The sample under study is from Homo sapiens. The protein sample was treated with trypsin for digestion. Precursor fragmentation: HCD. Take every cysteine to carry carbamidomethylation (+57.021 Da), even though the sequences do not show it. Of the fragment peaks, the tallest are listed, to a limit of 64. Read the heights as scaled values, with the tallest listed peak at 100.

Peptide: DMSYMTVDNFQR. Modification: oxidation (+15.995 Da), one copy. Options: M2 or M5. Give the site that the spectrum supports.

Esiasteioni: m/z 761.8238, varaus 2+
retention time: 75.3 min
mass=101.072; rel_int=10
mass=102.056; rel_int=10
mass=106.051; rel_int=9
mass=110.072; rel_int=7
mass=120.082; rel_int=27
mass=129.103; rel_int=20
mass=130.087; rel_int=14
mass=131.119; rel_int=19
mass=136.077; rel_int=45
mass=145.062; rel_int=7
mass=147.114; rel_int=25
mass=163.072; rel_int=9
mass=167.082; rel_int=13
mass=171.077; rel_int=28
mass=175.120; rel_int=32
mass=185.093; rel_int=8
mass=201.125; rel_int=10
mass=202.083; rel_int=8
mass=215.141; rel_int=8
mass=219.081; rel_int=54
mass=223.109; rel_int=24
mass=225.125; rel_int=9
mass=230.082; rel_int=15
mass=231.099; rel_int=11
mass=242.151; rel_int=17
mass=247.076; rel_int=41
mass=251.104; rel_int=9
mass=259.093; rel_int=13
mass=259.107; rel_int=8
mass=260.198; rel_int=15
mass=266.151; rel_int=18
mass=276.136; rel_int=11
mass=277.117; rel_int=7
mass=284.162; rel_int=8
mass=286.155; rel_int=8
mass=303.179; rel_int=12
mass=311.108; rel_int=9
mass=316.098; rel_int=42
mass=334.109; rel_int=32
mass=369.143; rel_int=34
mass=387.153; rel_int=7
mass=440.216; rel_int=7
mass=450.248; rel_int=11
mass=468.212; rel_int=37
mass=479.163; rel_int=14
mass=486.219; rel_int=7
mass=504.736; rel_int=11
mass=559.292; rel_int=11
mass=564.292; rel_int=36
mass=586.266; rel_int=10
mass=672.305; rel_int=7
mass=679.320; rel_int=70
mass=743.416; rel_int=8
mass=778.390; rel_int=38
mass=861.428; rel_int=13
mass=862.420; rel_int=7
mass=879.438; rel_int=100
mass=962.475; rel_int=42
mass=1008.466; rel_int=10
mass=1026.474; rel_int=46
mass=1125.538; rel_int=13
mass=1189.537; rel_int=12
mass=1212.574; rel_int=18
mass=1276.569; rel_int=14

ion(s): b_2 at 247.076, b_3 at 334.109 and y_8 at 1026.474 | fits: M5 | does not fit: M2. Site: M5. Peptide: DMSYM[Oxidation]TVDNFQR.

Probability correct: 99%
Interpreted peaks:
ion	m/z
y_1 +R	175.120
y_2 +Q	303.179
y_3 +F	450.248
y_4 +N	564.292
y_5 +D	679.320
y_6 +V	778.390
y_7 +T	879.438
y_8 +M[Oxidation]	1026.474
y_9 +Y	1189.537
y_10 +S	1276.569
b_2 +DM	247.076
b_3 +S	334.109
y_2-NH3	286.155
y_7-H2O	861.428
y_8-CH4SO	962.475
y_8-H2O	1008.466
y_8-H2O++	504.736
y_9-CH4SO	1125.538
y_9-H2O++	586.266
y_10-CH4SO	1212.574
b_3-H2O	316.098
b_4-H2O	479.163
a_2	219.081
int. TV	201.125
int. SY-CO	223.109
int. SY	251.104
int. FQ	276.136
int. YM[Oxidation]	311.108
imm(Q)	101.072
imm(F)	120.082
imm(Y)	136.077